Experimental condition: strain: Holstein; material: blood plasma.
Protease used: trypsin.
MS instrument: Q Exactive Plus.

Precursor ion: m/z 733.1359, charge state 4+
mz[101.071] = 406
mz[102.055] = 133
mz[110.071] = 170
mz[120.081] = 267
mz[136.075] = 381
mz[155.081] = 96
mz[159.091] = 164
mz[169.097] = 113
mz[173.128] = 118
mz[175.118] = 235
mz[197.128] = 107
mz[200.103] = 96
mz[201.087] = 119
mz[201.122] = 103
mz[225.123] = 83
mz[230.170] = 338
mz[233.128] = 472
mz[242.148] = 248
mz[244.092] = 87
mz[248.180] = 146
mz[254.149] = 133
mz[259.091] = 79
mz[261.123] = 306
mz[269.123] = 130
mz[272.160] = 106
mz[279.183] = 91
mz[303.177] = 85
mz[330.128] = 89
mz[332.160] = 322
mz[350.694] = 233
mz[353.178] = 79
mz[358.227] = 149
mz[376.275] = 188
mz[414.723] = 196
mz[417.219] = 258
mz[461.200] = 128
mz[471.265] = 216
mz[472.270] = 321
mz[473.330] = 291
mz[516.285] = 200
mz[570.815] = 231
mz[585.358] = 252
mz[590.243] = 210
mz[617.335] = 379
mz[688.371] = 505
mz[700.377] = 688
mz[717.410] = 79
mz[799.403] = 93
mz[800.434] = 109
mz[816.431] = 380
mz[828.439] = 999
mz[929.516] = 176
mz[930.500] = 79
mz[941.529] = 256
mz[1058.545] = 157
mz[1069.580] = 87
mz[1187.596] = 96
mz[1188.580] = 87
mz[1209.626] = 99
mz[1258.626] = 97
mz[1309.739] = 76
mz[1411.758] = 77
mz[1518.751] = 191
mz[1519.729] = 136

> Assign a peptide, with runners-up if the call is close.
* (+229.16)-QNLDQLQASLAPYAEELQATVNQR (confident)

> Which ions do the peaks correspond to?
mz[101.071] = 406 Q immonium
mz[102.055] = 133 E immonium
mz[110.071] = 170 none
mz[120.081] = 267 none
mz[136.075] = 381 Y immonium
mz[155.081] = 96 none
mz[159.091] = 164 none
mz[169.097] = 113 internal AP
mz[173.128] = 118 internal SL-CO
mz[175.118] = 235 y1
mz[197.128] = 107 none
mz[200.103] = 96 internal QA
mz[201.087] = 119 internal AE
mz[201.122] = 103 internal SL
mz[225.123] = 83 none
mz[230.170] = 338 cleaved tag
mz[233.128] = 472 internal PY-CO
mz[242.148] = 248 internal QL
mz[244.092] = 87 internal DQ
mz[248.180] = 146 none
mz[254.149] = 133 internal ASL-H2O
mz[259.091] = 79 internal EE
mz[261.123] = 306 internal PY
mz[269.123] = 130 none
mz[272.160] = 106 internal ASL
mz[279.183] = 91 none
mz[303.177] = 85 y2
mz[330.128] = 89 internal AEE
mz[332.160] = 322 internal APY
mz[350.694] = 233 none
mz[353.178] = 79 none
mz[358.227] = 149 b1
mz[376.275] = 188 none
mz[414.723] = 196 none
mz[417.219] = 258 y3
mz[461.200] = 128 internal PYAE
mz[471.265] = 216 none
mz[472.270] = 321 b2
mz[473.330] = 291 none
mz[516.285] = 200 y4
mz[570.815] = 231 none
mz[585.358] = 252 b3
mz[590.243] = 210 internal PYAEE
mz[617.335] = 379 y5
mz[688.371] = 505 y6
mz[700.377] = 688 b4
mz[717.410] = 79 none
mz[799.403] = 93 y7-NH3
mz[800.434] = 109 none
mz[816.431] = 380 y7
mz[828.439] = 999 b5
mz[929.516] = 176 y8
mz[930.500] = 79 none
mz[941.529] = 256 b6
mz[1058.545] = 157 y9
mz[1069.580] = 87 b7
mz[1187.596] = 96 y10
mz[1188.580] = 87 none
mz[1209.626] = 99 b9-H2O
mz[1258.626] = 97 y11
mz[1309.739] = 76 none
mz[1411.758] = 77 b11
mz[1518.751] = 191 y13
mz[1519.729] = 136 none

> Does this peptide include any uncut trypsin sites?
The peptide contains none.

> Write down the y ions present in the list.
y1, y2, y3, y4, y5, y6, y7, y8, y9, y10, y11 and y13.

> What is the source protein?
Apolipoprotein A-IV (APOA4, Q32PJ2), residues 170 to 193.